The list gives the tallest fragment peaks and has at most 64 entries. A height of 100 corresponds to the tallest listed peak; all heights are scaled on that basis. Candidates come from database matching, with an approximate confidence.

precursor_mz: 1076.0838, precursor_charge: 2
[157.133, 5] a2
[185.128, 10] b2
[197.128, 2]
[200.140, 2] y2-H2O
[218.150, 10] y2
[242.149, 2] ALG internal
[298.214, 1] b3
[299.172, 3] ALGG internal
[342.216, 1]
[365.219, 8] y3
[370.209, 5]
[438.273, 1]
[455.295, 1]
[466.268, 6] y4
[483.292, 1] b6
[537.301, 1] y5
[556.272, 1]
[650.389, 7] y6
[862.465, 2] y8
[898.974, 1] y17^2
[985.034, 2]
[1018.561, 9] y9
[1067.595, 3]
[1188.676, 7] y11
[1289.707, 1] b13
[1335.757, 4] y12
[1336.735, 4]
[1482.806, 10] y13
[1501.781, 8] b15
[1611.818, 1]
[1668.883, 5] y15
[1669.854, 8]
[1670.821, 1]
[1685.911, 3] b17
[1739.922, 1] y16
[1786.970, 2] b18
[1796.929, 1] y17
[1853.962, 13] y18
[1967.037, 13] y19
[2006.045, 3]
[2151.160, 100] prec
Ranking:
- LALGGAGEFFGIRPDLATFAK (99%)
Elemental formula: C101H155N25O27
Monoisotopic mass: 2150.1524 Da
Error: +0.3 ppm
Share of listed intensity explained: 87%
Backbone bonds with an ion: 15 of 20
Neutral mass: 2150.153 Da
Order not shown by the fragments: L1-A2, G7-E8, G11-I12, P14-D15, A20-K21

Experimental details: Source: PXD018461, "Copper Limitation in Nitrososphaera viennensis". The sample was prepared from Nitrososphaera viennensis EN76. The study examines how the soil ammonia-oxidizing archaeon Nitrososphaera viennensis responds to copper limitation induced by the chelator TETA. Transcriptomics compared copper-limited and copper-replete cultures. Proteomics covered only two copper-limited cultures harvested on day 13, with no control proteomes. Experimental condition: strain: EN76; material: cells; treatment: copper limitation (TETA chelator); time: 13 days; extract: TRIzol protein extract. Cleaved with trypsin. The experiment used Q Exactive Plus as its mass spectrometer. Note that fragments of known charge are reported as if singly charged.